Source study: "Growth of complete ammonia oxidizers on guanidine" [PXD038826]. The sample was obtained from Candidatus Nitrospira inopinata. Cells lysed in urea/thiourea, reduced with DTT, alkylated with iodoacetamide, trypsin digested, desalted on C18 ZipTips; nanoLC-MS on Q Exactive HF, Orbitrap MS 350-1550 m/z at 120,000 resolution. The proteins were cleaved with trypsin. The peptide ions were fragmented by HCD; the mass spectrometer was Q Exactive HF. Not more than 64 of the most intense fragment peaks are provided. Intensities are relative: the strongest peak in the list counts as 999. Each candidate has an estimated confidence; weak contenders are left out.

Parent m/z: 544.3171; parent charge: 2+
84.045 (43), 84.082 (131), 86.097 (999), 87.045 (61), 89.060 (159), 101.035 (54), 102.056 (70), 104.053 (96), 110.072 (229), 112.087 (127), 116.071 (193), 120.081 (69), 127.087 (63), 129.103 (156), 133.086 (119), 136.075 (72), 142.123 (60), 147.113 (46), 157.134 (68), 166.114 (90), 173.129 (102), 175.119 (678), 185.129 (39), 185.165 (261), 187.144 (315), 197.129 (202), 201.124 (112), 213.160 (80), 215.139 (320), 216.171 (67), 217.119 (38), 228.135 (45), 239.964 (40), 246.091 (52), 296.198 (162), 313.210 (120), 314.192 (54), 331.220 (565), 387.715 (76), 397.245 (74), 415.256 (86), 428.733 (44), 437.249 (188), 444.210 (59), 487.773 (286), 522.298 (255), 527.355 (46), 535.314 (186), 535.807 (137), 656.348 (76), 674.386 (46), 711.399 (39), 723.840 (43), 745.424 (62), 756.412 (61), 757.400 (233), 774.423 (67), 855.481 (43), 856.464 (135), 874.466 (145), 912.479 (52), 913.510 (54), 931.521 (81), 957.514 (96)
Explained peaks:
- 175.119: y1 +R
- 331.220: y2 +R
- 774.423: y6
- 387.715: y6++
- 437.249: y7++ +V
- 487.773: y8++ +T
- 215.139: b2 +IT
- 415.256: b4 +VT
- 913.510: b8
- 313.210: y2-H2O
- 314.192: y2-NH3
- 656.348: y5-NH3
- 756.412: y6-H2O
- 855.481: y7-H2O
- 856.464: y7-NH3
- 428.733: y7-NH3++
- 957.514: y8-NH3
- 197.129: b2-H2O
- 296.198: b3-H2O
- 397.245: b4-H2O
- 187.144: a2
- 535.314: precursor-H2O++
- 535.807: precursor-NH3++
- 173.129: int. TV-CO
- 201.124: int. TV
- 228.135: int. LN
- 444.210: int. TLND
- 86.097: imm L/I
- 112.087: imm R-NH3
Match: ITVTLNDRR
Match confidence: 99%
PTMs: none
Elemental formula: C45H82N16O15
Theoretical neutral mass: 1086.6146 Da
Bonds covered: 6 of 8
Protein match: Protease Do (degP, A0A0S4KWP4)
Residues: 142-150
Neutral mass: 1086.620 Da
Residues the ladder does not order: L5-D7